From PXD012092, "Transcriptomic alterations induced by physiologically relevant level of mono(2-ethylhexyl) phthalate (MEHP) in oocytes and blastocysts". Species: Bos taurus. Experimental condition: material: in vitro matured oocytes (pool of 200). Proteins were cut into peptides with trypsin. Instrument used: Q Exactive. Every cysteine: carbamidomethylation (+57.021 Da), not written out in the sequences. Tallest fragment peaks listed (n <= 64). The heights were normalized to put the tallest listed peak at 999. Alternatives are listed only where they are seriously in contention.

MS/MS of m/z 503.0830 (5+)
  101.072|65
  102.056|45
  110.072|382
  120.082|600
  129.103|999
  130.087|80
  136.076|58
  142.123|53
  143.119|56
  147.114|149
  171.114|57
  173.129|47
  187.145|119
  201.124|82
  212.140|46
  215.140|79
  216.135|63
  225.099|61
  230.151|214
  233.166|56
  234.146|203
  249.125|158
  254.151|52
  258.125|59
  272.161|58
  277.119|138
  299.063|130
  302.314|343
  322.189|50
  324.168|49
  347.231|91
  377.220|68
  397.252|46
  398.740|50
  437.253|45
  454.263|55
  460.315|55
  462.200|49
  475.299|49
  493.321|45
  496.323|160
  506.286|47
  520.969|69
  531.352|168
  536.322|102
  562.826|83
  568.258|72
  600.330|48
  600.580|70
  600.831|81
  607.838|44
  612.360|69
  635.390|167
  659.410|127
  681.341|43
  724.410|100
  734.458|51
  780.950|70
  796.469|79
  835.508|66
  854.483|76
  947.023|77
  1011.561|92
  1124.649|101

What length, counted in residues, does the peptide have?
It contains 22 residues.

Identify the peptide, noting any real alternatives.
* ITKFENAFLSHVISQHQALLSK 99%

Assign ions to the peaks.
mz,ion
101.072,Q immonium
102.056,E immonium
110.072,H immonium
120.082,F immonium
129.103,y1-18
130.087,y1-17
147.114,y1
173.129,internal LS-28
187.145,a2
201.124,internal LS
212.140,internal TK-18
215.140,b2
216.135,y2-18
225.099,internal SH
230.151,internal TK
234.146,y2
249.125,internal FE-28
277.119,internal FE
324.168,internal SHV
347.231,y3
377.220,internal TKF
398.740,y7^2
437.253,internal LSHV
454.263,y12^3
460.315,y4
462.200,internal FENA
506.286,y9^2
520.969,y14^3
531.352,y5
562.826,y10^2
612.360,y11^2
659.410,y6
724.410,y13^2
780.950,y14^2
796.469,y7
854.483,y15^2
947.023,y17^2
1011.561,y9
1124.649,y10

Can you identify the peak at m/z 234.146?
m/z 234.146 is y2: the last 2 residues (SK), charge 1+.